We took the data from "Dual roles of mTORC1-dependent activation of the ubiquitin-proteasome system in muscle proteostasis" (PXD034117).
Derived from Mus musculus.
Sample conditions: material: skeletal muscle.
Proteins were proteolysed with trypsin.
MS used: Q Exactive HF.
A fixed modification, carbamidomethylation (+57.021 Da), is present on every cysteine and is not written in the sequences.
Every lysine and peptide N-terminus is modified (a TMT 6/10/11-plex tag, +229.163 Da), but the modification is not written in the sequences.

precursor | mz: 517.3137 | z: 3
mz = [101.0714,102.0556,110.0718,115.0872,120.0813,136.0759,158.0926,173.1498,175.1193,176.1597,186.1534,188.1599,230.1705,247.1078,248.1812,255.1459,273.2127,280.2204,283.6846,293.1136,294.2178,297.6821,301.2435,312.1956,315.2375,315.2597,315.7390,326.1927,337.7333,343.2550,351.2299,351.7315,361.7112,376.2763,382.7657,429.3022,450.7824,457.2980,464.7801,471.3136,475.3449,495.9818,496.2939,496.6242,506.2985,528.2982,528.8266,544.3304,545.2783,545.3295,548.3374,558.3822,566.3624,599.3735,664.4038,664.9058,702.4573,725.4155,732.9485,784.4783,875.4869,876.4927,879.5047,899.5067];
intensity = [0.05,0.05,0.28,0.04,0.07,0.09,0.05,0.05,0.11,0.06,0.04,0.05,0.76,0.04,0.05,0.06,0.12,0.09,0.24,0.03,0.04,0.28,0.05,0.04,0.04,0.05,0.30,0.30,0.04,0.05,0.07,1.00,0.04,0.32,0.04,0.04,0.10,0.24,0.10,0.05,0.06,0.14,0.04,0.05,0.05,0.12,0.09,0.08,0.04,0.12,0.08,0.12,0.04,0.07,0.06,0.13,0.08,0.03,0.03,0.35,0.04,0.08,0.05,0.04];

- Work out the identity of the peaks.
  376.2763 y1+, 475.3449 y2+, 294.2178 b1++, 702.4573 b2+, 351.7315 b2++, 464.7801 b4++, 558.3822 y3-CH4SO+, 784.4783 y5-CH4SO+, 899.5067 y6-CH4SO+, 495.9818 precursor-CH4SO+++, 102.0556 immonium E, 230.1705 tag ion

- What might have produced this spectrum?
  KDPEM(ox)VK - confident, 99%

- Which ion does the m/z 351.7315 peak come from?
  Identity of m/z 351.7315: b2++ - the first 2 residues (KD), charge 2+.

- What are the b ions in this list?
  b1, b2 and b4.

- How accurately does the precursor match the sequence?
  With a calculated m/z of 517.3124, the error comes to +2.5 ppm.

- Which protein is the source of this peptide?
  Alanine--tRNA ligase, cytoplasmic (Aars1, Q8BGQ7), residues 366 to 372.